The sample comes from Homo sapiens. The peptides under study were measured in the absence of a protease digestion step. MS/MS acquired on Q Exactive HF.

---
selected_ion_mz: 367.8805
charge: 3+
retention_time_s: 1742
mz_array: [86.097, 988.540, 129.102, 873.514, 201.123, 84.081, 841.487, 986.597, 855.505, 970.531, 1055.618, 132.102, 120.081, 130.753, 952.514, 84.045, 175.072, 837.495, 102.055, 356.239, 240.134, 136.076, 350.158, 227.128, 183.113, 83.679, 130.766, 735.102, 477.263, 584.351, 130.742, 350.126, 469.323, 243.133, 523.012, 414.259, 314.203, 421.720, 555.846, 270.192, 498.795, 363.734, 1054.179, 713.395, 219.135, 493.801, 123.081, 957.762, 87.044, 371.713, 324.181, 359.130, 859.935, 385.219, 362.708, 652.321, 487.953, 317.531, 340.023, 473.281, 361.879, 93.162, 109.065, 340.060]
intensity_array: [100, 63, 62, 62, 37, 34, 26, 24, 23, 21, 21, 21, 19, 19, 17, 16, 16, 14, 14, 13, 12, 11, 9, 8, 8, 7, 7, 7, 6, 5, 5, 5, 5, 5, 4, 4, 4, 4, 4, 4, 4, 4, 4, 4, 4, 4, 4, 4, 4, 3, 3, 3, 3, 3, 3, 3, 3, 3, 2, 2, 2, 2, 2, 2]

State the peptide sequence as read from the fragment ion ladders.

With a charge of 3+, the precursor at m/z 367.8805 amounts to 1100.620 Da as a neutral molecule.

y series | from C-terminus | start H2O + H+ (19.018):
y1 132.102: +113.084 = L/I
y 873.514: +741.412 = an open gap
y 986.597: +113.083 = L/I
From the last y ion up to MH+: 115.03 = D

b fragments, read from the N-terminus, starting with one proton (1.007):
b 385.219: +384.212 = an open gap
b 584.351: +199.132 = a gap (could be A + K, in either order)
b 713.395: +129.044 = E
b 841.487: +128.092 = K
b 970.531: +129.044 = E
Last b -> MH+ - H2O (whole peptide): 113.09 = L/I

Across the two ladders, b 385.219 to the complement of y 873.514: 156.10 = R

These singly charged ions give only part of the sequence: DLR[gap 199.132]EKEL. L is written for L/I.

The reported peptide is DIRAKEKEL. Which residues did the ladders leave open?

AK weighs 199.132, for the gap of 199.132.
Its calculated mass is 1100.619 Da, and the precursor gives 1100.620.

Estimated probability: 99%
Ions assigned: Imm-E-H2O at 84.045; Imm-K-NH3 at 84.081; Imm-L/I at 86.097; Imm-E at 102.055; y1 at 132.102; a2 at 201.123; y2-H2O at 243.133; int. IR at 270.192; int. RAK at 356.239; parent-H2O^3+ at 361.879; b3 at 385.219; int. IRAK at 469.323; y8^2+ at 493.801; b5 at 584.351; b6 at 713.395; b7 at 841.487; y7-H2O at 855.505; y7 at 873.514; b8-H2O at 952.514; b8 at 970.531; y8 at 986.597